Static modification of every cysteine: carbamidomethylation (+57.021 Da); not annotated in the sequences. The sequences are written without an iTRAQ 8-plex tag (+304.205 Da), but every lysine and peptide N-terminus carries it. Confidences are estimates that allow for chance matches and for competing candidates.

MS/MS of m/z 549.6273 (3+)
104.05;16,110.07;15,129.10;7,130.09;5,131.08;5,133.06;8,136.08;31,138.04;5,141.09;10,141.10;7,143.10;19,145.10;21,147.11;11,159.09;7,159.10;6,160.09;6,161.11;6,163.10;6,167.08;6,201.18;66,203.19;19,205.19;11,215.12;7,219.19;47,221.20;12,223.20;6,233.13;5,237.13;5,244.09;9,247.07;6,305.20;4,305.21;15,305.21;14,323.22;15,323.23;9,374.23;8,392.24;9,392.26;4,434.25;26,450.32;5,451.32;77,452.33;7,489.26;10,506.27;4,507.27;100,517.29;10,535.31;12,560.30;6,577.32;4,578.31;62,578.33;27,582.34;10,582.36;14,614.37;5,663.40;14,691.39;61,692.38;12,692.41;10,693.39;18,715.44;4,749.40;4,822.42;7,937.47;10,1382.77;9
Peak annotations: {"507.27": "b2", "451.32": "y1", "578.31": "b3", "691.39": "b4", "693.39": "y3-NH3", "104.05": "immonium M", "305.21": "whole tag", "582.36": "y2", "489.26": "b2-H2O", "937.47": "b6", "392.24": "b1", "822.42": "b5", "560.30": "b3-H2O"}
Suggested sequence: SDALMDQMK
Confidence: secure
Modified residues: only the fixed ones; Backbone bonds with an ion: 8 of 8; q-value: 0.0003; Source protein: SCP2 domain-containing protein (Ahy_B06g086022, A0A444YWH7); Location: 10-18

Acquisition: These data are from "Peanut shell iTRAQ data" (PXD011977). Organism(s): Arachis hypogaea. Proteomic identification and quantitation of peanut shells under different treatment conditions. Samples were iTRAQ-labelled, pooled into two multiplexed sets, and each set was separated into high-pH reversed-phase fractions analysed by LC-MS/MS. Sample details: run type: fraction series; material: shell; extract: high-pH reversed-phase peptide fraction; itraq channels: mixed treatment conditions. Digested with trypsin. Tandem mass spectra were obtained on TripleTOF 5600.